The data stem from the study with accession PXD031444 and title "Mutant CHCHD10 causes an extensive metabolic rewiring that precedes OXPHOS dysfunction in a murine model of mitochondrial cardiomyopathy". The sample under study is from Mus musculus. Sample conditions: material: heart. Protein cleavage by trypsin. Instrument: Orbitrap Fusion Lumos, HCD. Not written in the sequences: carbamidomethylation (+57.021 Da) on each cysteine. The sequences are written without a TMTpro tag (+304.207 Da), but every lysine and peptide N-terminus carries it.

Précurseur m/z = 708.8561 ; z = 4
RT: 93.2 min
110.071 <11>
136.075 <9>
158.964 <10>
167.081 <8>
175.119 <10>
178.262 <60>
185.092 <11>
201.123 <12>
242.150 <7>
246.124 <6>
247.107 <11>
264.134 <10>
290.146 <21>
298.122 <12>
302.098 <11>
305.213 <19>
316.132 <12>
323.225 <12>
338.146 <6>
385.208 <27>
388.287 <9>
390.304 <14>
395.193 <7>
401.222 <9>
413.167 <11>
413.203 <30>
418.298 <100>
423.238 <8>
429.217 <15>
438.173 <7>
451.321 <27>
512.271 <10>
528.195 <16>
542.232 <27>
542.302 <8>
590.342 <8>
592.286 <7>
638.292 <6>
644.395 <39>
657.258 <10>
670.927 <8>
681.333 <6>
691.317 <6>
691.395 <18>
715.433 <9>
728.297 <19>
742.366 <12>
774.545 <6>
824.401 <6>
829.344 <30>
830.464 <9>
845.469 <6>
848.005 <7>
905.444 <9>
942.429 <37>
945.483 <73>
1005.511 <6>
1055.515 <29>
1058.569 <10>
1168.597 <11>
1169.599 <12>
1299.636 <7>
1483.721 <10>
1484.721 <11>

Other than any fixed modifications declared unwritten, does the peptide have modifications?
No modification to report.

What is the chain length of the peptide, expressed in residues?
22 amino acid residues.

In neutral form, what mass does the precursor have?
The calculation (m/z − 1.00728) × 4 returns 2831.395 Da.

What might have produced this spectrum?
LPEADDIQYPSMLLLTADHDDR
Posterior probability: 99%
Lower-ranked matches: none

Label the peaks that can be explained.
110.071: immonium H
136.075: immonium Y
167.081: PS-H2O internal
175.119: y1
185.092: PS internal
242.150: IQ internal
290.146: y2
298.122: PSM-H2O internal
302.098: ADD internal
305.213: whole tag
316.132: PSM internal
390.304: a1
413.167: PEAD internal
418.298: b1
429.217: PSML internal
528.195: PEADD internal
542.232: y4
542.302: PSMLL internal
592.286: y15^3+
644.395: b3
657.258: y5
715.433: b4
728.297: y6
742.366: y13^2+
829.344: y7
830.464: b5
942.429: y8
945.483: b6
1055.515: y9
1058.569: b7
1168.597: y10
1169.599: b8-NH3
1299.636: y11
1483.721: y13
1484.721: y13 isotope

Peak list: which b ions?
b1, b3, b4, b5, b6 and b7.

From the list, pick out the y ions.
y1, y2, y4, y5, y6, y7, y8, y9, y10, y11, y13 and y15.